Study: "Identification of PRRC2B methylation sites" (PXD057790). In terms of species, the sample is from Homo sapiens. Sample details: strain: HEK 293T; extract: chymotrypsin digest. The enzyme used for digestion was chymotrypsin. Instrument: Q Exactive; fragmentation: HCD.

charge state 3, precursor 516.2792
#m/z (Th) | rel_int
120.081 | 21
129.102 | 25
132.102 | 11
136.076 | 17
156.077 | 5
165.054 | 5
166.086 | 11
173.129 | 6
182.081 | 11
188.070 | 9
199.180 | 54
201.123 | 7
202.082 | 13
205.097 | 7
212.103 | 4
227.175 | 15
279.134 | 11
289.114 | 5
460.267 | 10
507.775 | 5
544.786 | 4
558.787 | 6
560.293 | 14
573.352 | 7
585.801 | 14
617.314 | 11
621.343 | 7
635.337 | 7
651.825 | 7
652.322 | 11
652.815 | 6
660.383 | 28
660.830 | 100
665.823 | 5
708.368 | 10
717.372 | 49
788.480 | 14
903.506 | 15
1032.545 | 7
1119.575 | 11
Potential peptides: {"ILSNSEDKSIRVW": "99%"}
Formula: C68H111N19O22
Monoisotopic mass: 1545.8151 Da
Precursor error: +0.4 ppm
Share of listed intensity explained: 70%
Backbone bonds with an ion: 11 of 12
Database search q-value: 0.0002
Protein match: Coatomer subunit alpha (COPA, P53621)
Location: 264-276
Protein's organism: Homo sapiens
Fragment assignments: 660.830 (y11++), 199.180 (a2+), 717.372 (y12++), 660.383 (y5+), 903.506 (y7+), 227.175 (b2+), 560.293 (y9++), 788.480 (y6+), 202.082 (int. SN), 652.322 (y11-NH3++), 617.314 (y10++), 1119.575 (y9+), 460.267 (y3+), 708.368 (y12-H2O++), 651.825 (y11-H2O++), 1032.545 (y8+), 573.352 (y4+), 205.097 (y1+), 201.123 (int. LS), 173.129 (int. LS-CO), 507.775 (y8-H2O++), 289.114 (int. SNS)